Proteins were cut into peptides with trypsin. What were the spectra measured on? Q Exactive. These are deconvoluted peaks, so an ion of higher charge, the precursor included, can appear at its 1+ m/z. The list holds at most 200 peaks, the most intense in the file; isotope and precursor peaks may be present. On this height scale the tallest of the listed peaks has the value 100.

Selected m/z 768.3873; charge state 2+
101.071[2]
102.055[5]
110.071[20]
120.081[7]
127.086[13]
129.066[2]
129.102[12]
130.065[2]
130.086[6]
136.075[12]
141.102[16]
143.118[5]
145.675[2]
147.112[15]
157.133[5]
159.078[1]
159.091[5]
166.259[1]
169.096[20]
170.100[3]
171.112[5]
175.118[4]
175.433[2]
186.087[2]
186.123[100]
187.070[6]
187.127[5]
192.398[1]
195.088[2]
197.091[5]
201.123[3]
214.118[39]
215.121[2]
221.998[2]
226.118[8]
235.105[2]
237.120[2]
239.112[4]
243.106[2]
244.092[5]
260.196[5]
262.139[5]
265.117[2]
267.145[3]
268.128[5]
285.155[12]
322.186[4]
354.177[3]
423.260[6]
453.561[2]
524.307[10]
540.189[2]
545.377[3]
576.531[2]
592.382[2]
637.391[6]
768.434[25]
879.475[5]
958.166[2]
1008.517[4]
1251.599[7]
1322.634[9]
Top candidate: NVAGGEENQLTYLK
P(correct): 0.99
Alternatives: none in contention
Mods: none; Chemical formula: C66H106N18O24; Monoisotopic mass: 1534.7627 Da; Error: -1.7 ppm; Share of listed intensity explained: 58%; Cleavages seen: 7 of 13; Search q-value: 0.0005; Neutral mass: 1534.760 Da
Marked peaks: 186.123 [a2+] | 214.118 [b2+] | 147.112 [y1+] | 129.102 [y1-H2O+] | 136.075 [imm(Y)] | 285.155 [b3+] | 524.307 [y4+] | 130.086 [y1-NH3+] | 637.391 [y5+] | 187.070 [internal-GE] | 423.260 [y3+] | 260.196 [y2+] | 187.127 [a2+ 13C] | 268.128 [b3-NH3+] | 102.055 [imm(E)] | 244.092 [internal-EN] | 197.091 [b2-NH3+] | 143.118 [internal-VA-CO] | 171.112 [internal-VA] | 267.145 [b3-H2O+] | 186.087 [internal-AGG] | 215.121 [b2+ 13C] | 101.071 [imm(Q)] | 265.117 [internal-TY] | 243.106 [internal-NQ] | 129.066 [internal-AG] | 159.078 [internal-GE-CO]